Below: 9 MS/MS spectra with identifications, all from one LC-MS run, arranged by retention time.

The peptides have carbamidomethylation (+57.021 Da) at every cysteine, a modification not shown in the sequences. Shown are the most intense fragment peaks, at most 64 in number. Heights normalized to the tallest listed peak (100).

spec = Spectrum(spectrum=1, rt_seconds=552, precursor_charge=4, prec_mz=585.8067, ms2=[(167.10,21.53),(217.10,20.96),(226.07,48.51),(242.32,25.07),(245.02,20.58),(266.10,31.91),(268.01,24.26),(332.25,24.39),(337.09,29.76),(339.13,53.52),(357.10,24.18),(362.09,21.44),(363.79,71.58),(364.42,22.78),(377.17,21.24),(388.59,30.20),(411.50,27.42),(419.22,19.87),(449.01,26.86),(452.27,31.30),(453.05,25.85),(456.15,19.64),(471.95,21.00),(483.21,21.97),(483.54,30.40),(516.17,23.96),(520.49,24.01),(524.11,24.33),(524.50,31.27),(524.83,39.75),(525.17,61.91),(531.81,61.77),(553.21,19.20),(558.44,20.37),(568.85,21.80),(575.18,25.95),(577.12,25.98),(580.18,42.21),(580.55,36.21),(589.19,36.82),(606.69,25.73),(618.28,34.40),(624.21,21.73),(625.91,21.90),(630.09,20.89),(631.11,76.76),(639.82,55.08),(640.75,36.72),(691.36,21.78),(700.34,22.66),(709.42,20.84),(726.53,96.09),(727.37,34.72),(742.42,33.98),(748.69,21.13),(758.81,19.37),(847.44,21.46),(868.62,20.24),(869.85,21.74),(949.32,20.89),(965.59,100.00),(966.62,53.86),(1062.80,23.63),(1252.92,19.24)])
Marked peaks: y6²⁺ (363.79), y3 or y11³⁺ (388.59), y9²⁺ or y4-H2O (483.54), b9²⁺ (525.17), y10²⁺ (531.81), b10²⁺ (589.19), b11²⁺ (639.82), b6-NH3 (700.34), y6-NH3 (709.42), y6 (726.53), y6+i (727.37), y8 (868.62), y9 (965.59), y9+i (966.62), y10 (1062.80)
Proposed sequence: KRESESESDETPPAAPQLIKK [0.90]
Modifications: none; Source protein: H/ACA ribonucleoprotein complex subunit DKC1 (DKC1, O60832); Neutral mass: 2339.198 Da; Stretches of unproven order: K1-D9, P16-K21

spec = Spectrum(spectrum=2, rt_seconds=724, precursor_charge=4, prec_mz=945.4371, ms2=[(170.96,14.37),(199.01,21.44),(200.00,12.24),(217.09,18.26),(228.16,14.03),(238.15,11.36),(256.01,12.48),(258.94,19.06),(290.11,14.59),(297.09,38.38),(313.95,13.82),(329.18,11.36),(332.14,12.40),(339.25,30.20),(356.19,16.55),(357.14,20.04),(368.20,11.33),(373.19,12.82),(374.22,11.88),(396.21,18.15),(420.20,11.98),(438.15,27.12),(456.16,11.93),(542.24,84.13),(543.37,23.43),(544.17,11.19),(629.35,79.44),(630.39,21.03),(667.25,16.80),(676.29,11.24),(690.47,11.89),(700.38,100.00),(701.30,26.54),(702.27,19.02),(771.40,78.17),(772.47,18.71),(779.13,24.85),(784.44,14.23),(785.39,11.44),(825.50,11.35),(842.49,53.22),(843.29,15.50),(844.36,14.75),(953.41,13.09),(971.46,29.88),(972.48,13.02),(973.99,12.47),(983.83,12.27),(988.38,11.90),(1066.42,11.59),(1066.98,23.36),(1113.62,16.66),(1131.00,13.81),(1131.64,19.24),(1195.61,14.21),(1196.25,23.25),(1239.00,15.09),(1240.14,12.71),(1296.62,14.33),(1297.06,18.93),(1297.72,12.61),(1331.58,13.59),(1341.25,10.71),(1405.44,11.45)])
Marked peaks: y2-H2O or a3 (228.16), b3-H2O (238.15), b3 (256.01), a4 (329.18), y3-H2O (356.19), b4 (357.14), y3 (374.22), b5-H2O (438.15), b5 (456.16), y5 (542.24), y5+i (543.37), y6 (629.35), y6+i (630.39), b7-H2O (667.25), y7 (700.38), y7+i (701.30), y8 (771.40), y8+i (772.47), b8 (784.44), y9 (842.49), y10 (971.46), y10+i (972.48), b20²⁺ (1066.98), b21²⁺ (1131.00), b22²⁺ (1195.61), b23²⁺ (1239.00), b24²⁺ (1297.06)
Proposed sequence: TGPTVTQVKAEKQEDSESSEEESDSEEAAASPAQVK [0.90]
Modifications: none; Source protein: Treacle protein (TCOF1, Q13428); Neutral mass: 3777.719 Da; Stretches of unproven order: T1-P3, T6-V8, K9-E20, S25-E26, P32-A33, Q34-K36

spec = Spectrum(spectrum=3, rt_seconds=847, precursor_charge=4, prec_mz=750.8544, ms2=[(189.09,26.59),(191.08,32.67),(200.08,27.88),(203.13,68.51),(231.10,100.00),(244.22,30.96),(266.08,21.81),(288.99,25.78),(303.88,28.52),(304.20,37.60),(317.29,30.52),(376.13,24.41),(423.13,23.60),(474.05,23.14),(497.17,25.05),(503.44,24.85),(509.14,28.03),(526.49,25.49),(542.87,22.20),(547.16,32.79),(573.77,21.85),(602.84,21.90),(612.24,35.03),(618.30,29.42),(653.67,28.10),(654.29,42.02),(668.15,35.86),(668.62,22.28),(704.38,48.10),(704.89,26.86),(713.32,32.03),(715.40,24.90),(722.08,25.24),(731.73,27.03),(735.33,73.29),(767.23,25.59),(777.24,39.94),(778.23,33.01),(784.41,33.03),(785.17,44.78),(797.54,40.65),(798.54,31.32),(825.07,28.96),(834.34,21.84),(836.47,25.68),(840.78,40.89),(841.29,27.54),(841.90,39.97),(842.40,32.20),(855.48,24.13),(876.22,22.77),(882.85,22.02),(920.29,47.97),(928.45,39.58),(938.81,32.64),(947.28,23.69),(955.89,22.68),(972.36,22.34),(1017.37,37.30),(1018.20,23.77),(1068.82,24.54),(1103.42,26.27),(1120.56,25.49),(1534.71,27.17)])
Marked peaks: y2 (189.09), a2 (203.13), b2 (231.10), b4 (474.05), y5 (547.16), b12²⁺ (713.32), b6 (715.40), y7 (735.33), b13²⁺ (777.24), b20³⁺ (785.17), b14-H2O²⁺ (825.07), b14²⁺ (834.34), b16²⁺ or b25-H2O³⁺ (955.89)
Proposed sequence: TEENKIQHNGNCQLNEENLSTKTEAV [0.90]
Modifications: only the fixed ones; Source protein: Splicing regulatory glutamine/lysine-rich protein 1 (SREK1, Q8WXA9); Neutral mass: 2999.388 Da; Stretches of unproven order: T1-E2, E3-N4, K5-I6, Q7-C12, N15-L19, K22-E24, A25-V26

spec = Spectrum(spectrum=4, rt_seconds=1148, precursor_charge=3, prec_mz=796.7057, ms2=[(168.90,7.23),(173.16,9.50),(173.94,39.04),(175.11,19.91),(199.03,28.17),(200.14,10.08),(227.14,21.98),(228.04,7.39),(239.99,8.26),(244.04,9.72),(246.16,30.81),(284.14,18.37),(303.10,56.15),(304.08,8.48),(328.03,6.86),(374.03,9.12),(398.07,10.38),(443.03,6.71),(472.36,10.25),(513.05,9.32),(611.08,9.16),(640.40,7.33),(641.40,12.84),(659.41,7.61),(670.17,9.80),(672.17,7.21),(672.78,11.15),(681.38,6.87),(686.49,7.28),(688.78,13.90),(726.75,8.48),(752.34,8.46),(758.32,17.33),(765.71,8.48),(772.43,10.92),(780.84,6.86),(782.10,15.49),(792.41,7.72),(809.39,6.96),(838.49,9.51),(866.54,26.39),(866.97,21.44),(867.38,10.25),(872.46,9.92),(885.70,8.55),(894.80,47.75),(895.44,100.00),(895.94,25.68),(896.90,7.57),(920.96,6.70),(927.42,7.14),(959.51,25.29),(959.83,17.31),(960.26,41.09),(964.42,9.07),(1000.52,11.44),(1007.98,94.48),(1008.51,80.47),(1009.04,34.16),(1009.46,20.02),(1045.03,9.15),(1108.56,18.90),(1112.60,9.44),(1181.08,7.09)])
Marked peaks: b1 (173.94), y1 (175.11), y2 (246.16), b2 (303.10), b3 (374.03), y4 (472.36), y6 (640.40), y13-H2O²⁺ (659.41), y15²⁺ (752.34), y16²⁺ (780.84), y17²⁺ (809.39), y19²⁺ (866.54), y20²⁺ (895.44), y21²⁺ (959.83), b11-H2O (964.42), y11 (1108.56)
Proposed sequence: [+42.0106]-MEAPEGGGGGPAARGPEGQPAPEAR [0.99]
Modifications: acetylation on the N-terminus; Source protein: Cyclin-Q (CCNQ, Q8N1B3); Neutral mass: 2387.095 Da; Stretches of unproven order: P11-R14, G15-Q19, P20-A21, P22-E23

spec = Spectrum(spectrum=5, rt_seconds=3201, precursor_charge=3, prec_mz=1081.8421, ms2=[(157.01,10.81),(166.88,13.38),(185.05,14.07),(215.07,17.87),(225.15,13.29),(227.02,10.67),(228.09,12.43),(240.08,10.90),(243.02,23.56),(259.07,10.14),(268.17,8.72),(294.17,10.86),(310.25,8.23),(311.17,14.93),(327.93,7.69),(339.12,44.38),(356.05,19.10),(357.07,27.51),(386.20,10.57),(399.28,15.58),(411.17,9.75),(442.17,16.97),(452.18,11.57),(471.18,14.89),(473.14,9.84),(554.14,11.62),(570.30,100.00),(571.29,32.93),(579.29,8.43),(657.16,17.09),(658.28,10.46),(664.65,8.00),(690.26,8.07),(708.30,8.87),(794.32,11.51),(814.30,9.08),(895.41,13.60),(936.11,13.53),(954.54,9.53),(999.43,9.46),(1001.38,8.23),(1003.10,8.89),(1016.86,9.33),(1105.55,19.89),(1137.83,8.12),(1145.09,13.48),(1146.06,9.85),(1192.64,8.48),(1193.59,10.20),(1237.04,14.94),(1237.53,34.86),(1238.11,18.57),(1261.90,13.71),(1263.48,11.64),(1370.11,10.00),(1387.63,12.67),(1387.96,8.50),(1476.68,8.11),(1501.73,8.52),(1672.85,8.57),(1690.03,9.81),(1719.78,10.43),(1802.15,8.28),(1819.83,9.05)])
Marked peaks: a2 (215.07), b2-H2O (225.15), b2 (243.02), b4-H2O (339.12), b4 (357.07), a5 (442.17), b5-H2O (452.18), y4 (473.14), y5 (570.30), y5+i (571.29), y6 (657.16), y7 (794.32), y8 (895.41), y29³⁺ (1001.38), y10 (1105.55), y21²⁺ (1145.09), y11 (1192.64), y23²⁺ (1237.53), y12 (1263.48), y26²⁺ (1387.63), y16-NH3 (1672.85)
Proposed sequence: ELGGLEGDPSPEEDEGIQKASPLTHSPPDEL [0.90]
Modifications: none; Source protein: Protein canopy homolog 3 (CNPY3, Q9BT09); Neutral mass: 3242.504 Da; Stretches of unproven order: E1-L2, E6-D8, P9-S10, P11-K19, P22-L23, P28-L31

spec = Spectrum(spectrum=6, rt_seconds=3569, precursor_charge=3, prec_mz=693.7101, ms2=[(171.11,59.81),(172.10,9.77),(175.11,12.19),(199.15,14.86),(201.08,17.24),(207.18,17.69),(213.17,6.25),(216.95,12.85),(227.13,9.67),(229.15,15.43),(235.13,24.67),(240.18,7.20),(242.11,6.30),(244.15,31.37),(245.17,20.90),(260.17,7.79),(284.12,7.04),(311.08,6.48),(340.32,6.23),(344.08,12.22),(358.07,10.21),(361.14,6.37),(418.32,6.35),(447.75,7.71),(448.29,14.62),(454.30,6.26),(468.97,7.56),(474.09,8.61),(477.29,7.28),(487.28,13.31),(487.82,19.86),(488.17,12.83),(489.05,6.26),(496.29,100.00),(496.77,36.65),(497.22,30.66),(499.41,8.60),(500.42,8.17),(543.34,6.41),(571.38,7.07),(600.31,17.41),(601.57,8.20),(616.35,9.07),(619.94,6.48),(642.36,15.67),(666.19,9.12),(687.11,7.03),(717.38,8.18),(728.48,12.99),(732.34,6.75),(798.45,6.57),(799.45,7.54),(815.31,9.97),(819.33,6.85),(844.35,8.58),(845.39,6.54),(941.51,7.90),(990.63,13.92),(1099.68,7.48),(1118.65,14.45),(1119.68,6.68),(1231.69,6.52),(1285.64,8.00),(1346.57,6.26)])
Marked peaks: a2 (171.11), b2 (199.15), y2-H2O (242.11), y2 (260.17), y4 (543.34), y5 (600.31), y10²⁺ (616.35), y6 (728.48), y8 or y16²⁺ (990.63), y9 (1118.65), y9+i (1119.68), y10 (1231.69)
Proposed sequence: VVEDIEYLKFDKGPWLK [0.99]
Modifications: none; Source protein: NADH dehydrogenase [ubiquinone] 1 alpha subcomplex subunit 10, mitochondrial (NDUFA10, O95299); Neutral mass: 2078.108 Da; Stretches of unproven order: E3-Y7, K9-D11, P14-W15, L16-K17

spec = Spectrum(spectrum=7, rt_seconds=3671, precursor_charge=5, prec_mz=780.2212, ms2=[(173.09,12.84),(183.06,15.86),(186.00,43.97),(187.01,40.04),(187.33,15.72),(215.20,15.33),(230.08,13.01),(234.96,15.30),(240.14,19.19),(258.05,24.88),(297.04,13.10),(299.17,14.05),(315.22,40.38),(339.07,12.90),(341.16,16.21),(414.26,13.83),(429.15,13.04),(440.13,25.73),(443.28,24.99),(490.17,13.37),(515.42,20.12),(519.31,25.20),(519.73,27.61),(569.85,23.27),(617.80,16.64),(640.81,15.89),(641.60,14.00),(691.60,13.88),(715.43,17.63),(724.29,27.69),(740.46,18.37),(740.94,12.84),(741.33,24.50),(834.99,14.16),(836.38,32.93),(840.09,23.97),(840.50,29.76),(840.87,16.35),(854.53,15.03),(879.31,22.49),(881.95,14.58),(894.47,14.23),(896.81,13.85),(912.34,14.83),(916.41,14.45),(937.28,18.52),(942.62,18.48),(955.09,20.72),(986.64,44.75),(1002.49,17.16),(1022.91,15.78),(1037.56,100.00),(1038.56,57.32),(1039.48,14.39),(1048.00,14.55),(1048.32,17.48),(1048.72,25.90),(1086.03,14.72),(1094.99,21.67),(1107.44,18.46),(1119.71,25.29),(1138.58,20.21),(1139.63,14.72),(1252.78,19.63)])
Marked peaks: b3 (186.00), b4-H2O (297.04), b4 (315.22), y7²⁺ (414.26), b6 (443.28), y9²⁺ (519.31), y10²⁺ (569.85), y6 (740.46), y13²⁺ or y20-H2O³⁺ (740.94), y17²⁺ (955.09), y9 (1037.56), y20²⁺ (1119.71), y10 (1138.58), y10+i (1139.63)
Proposed sequence: AGGEAGVTLGQPHLSRQDLTTLDVTKLTPLSHEVISR [0.90]
Modifications: none; Neutral mass: 3896.070 Da; Stretches of unproven order: A1-G3, A5-G6, V7-Q17, D18-T20, T21-L27, P29-L30, H32-R37

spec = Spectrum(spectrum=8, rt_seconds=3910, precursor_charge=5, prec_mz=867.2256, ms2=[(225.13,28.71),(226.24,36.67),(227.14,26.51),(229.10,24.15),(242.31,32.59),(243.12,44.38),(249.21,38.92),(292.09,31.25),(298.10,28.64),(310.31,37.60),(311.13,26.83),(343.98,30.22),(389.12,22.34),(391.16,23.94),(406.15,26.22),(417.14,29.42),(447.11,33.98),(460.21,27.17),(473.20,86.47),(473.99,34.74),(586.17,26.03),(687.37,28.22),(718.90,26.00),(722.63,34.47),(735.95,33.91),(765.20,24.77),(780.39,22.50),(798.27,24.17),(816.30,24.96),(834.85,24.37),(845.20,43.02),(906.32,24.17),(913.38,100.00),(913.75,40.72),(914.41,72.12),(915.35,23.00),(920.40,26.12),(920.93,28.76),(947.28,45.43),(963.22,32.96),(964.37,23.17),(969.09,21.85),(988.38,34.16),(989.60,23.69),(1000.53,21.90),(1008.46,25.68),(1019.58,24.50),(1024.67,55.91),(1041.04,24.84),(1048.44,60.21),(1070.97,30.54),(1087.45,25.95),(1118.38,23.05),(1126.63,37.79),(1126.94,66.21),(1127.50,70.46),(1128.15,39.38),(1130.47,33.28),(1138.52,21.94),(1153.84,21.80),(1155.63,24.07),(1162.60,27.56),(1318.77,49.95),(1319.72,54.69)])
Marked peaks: b2-NH3 (225.13), b2 (242.31), y2 (310.31), y3 (473.20), y4 (586.17), y5 (687.37), y6 (816.30), y7 (913.38), y24³⁺ (1000.53), y17²⁺ (1070.97), y18²⁺ (1127.50), y9-NH3 (1138.52), b19-H2O²⁺ (1153.84), y9 (1155.63), b19²⁺ (1162.60), y10 (1318.77)
Proposed sequence: IKNNDYQSIEELKDNFKLMCTNAMIYNKPETIYYK [0.90]
Modifications: only the fixed ones; Source protein: Bromodomain-containing protein 7 (BRD7, Q9NPI1); Neutral mass: 4331.092 Da; Stretches of unproven order: I1-K2, N3-E11, L12-K17, C20-I25, N27-K28, Y34-K35

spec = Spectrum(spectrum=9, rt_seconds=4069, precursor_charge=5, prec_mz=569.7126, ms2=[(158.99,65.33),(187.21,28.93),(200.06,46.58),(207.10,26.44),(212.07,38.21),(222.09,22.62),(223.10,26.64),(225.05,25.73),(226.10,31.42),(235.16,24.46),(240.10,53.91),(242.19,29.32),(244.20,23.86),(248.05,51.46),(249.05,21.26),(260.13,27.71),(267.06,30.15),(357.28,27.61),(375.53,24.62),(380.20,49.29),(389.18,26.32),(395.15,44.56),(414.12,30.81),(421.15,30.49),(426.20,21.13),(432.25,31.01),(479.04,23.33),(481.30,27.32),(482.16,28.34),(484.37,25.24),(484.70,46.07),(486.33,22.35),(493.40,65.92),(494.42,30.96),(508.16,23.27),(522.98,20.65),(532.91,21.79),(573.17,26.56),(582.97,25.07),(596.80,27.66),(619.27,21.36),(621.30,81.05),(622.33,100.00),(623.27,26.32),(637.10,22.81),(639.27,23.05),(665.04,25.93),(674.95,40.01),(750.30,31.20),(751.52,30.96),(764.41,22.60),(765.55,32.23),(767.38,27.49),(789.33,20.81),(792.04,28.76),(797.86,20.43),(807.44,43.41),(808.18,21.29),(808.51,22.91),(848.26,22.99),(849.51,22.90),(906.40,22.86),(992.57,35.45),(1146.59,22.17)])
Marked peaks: b2-H2O (240.10), y2 (248.05), y3 (395.15), y7²⁺ (432.25), y4 (508.16), y5 (622.33), y5+i (623.27), y11²⁺ (639.27), y12²⁺ (674.95), y6 (750.30), y14²⁺ (792.04), b7 (906.40), y8 (992.57)
Proposed sequence: EKLCFLDKVEPHATIAEIKNLFTK [0.90]
Modifications: only the fixed ones; Source protein: Very-long-chain enoyl-CoA reductase (TECR, Q9NZ01); Neutral mass: 2843.527 Da; Stretches of unproven order: E1-D7, K8-E10, P11-H12, T14-A16, T23-K24

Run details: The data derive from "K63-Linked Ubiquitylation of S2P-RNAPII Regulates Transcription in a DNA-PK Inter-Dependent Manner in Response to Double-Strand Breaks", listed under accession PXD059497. The biological source of the sample is Homo sapiens. Digestion of the proteins employed trypsin. These are HCD spectra acquired on Orbitrap Fusion Lumos. Low-resolution MS/MS; allow 0.5 m/z on fragment masses.